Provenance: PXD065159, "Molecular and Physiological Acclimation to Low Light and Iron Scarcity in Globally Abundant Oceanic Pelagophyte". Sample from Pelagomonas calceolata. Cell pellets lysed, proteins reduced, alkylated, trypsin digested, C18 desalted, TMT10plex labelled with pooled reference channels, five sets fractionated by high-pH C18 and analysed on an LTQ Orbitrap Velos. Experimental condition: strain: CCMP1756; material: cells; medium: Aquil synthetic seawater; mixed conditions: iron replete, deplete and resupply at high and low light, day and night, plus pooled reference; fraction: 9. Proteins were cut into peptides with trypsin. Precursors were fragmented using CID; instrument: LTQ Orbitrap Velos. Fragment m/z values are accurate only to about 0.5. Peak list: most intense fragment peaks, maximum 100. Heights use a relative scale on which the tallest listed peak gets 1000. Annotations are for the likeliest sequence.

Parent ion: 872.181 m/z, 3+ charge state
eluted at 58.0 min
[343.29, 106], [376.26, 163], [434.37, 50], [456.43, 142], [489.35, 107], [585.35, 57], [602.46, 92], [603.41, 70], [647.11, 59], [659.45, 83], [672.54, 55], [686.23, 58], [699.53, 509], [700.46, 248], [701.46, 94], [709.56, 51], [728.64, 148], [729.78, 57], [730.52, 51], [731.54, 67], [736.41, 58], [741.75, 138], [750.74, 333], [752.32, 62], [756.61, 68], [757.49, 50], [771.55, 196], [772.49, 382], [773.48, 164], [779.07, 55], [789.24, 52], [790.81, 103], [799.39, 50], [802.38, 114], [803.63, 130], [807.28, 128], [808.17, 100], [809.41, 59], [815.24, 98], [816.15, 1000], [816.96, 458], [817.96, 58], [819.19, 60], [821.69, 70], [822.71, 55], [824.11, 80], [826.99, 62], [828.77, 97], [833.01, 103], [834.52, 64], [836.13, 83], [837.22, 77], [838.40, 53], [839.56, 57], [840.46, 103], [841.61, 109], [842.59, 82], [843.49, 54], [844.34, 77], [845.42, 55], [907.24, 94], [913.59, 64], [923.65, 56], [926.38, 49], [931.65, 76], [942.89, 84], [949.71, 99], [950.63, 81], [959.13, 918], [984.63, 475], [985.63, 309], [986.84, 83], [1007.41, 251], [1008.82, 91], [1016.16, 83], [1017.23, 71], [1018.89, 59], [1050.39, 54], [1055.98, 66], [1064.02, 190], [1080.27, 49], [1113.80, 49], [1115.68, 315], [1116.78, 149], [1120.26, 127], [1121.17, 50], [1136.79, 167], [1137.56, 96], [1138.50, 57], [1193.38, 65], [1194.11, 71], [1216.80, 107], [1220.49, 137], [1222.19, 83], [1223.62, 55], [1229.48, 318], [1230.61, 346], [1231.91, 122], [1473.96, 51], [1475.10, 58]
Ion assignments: y1 +K[TMT6plex] 376.26, y2 +L 489.35, y3 +L 602.46, y4 +E 731.54, y6 +EA 931.65, y8 +PS 1115.68, y9 +T 1216.80, y11²⁺ +GK[TMT6plex] 816.15, y15²⁺ 1016.16, y16²⁺ +Q 1080.27, y17²⁺ +L 1136.79, b1 +[TMT6plex]-I 343.29, b2 +L 456.43, b4 +QD 699.53, b5 +G 756.61, b7 +ID 984.63, b10²⁺ +GK[TMT6plex]T 750.74, b13²⁺ +PSE 907.24, b14²⁺ +A 942.89, b16²⁺ +EL 1064.02, b17²⁺ +L 1120.26, y6-H2O 913.59, y11-H2O²⁺ 807.28, y14-H2O²⁺ 949.71, b10-H2O²⁺ 741.75, a6 841.61, b15²⁺ or y15-H2O²⁺ 1007.41, b4 13C 700.46, b7 13C 985.63, y8 13C 1116.78
Possible identities: {"[TMT6plex]-ILQDGIDGK[TMT6plex]TPSEAELLK[TMT6plex]": "99%"}
Mods: a TMT 6/10/11-plex tag on the N-terminus, a TMT 6/10/11-plex tag on K9 and a TMT 6/10/11-plex tag on K18 | Calculated mass: 2613.5198 Da | Neutral mass: 2613.521 Da | Stretches of unproven order: I6-D7, G8-K9, P11-S12